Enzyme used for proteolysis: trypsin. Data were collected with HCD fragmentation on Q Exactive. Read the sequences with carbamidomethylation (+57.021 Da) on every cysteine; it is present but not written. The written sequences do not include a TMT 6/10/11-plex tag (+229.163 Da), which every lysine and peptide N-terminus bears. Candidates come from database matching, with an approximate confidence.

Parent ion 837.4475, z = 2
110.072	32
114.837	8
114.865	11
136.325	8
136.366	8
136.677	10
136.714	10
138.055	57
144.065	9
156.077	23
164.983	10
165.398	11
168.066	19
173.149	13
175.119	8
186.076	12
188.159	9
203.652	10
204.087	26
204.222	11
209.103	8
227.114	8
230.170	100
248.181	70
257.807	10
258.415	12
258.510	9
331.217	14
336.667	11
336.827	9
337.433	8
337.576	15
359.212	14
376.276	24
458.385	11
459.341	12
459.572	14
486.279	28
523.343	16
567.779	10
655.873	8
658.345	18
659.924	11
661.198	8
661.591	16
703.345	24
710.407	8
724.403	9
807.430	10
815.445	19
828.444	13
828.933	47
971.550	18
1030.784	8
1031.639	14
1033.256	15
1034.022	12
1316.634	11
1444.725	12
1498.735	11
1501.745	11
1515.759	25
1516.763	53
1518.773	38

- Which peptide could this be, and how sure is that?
  EQTDRYEFK
Chance of being right: 0.95

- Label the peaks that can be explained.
    230.170 tag ion
  331.217 a1
  359.212 b1
  376.276 y1
  486.279 y5++
  523.343 y2
  658.345 y8++
  703.345 b4
  815.445 y4
  828.444 prec-H2O++
  828.933 prec-NH3++
  971.550 y5